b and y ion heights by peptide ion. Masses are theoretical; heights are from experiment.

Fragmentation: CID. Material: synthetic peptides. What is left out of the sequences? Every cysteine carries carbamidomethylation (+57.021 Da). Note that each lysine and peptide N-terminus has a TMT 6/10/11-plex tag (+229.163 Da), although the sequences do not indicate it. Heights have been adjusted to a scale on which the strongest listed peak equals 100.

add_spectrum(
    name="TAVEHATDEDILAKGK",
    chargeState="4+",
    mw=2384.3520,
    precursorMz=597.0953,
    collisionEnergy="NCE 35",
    mass=[331.218, 376.276, 384.216, 395.781, 402.255, 419.735, 431.300, 433.297, 470.258, 487.842, 501.323, 516.640, 527.772, 540.319, 544.384, 586.005, 601.897, 629.019, 630.366, 649.807, 651.695, 662.042, 666.419, 670.702, 706.349, 723.932, 762.891, 767.425, 774.456, 790.555, 798.409, 809.974, 838.462, 861.592, 878.504, 974.676],
    RelativeIntensity=[1, 4, 73, 13, 4, 33, 26, 16, 15, 50, 12, 1, 20, 1, 48, 13, 10, 3, 46, 42, 17, 1, 46, 3, 20, 47, 11, 12, 100, 2, 5, 55, 2, 2, 2, 1],
    assignment=["b1", "y1", "b5^2", "y3^2", "b2", "b6^2", "y4^2", "y2", "b7^2", "y5^2", "b3", "y10^3", "b8^2", "y11^3", "y6^2", "y12^3", "y7^2", "y13^3", "b4", "b10^2", "b14^3", "y14^3", "y8^2", "b15^3", "b11^2", "y9^2", "b12^2", "b5", "y10^2", "y3", "b13^2", "y11^2", "b6", "y4", "y12^2", "y5"]
)

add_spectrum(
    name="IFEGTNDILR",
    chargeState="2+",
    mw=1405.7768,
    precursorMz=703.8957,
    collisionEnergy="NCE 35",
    mass=[288.203, 315.682, 343.254, 366.206, 401.287, 490.323, 516.314, 619.365, 630.357, 676.387, 731.405, 777.434, 788.426, 891.477, 917.469, 1006.504, 1064.537, 1119.588, 1232.672],
    RelativeIntensity=[2, 12, 22, 3, 51, 13, 3, 33, 3, 5, 2, 6, 37, 5, 14, 100, 65, 21, 20],
    assignment=["y2", "y5^2", "b1", "y6^2", "y3", "b2", "y4", "b3", "y5", "b4", "y6", "b5", "y7", "b6", "y8", "b7", "y9", "b8", "b9"]
)

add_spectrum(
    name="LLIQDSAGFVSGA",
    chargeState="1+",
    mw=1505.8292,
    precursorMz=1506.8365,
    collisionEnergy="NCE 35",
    mass=[456.338, 569.422, 697.481, 812.508, 899.540, 938.421, 970.577, 1027.599, 1174.667, 1273.735, 1360.767, 1417.789],
    RelativeIntensity=[9, 17, 15, 79, 23, 1, 35, 44, 100, 100, 34, 12],
    assignment=["b2", "b3", "b4", "b5", "b6", "y10", "b7", "b8", "b9", "b10", "b11", "b12"]
)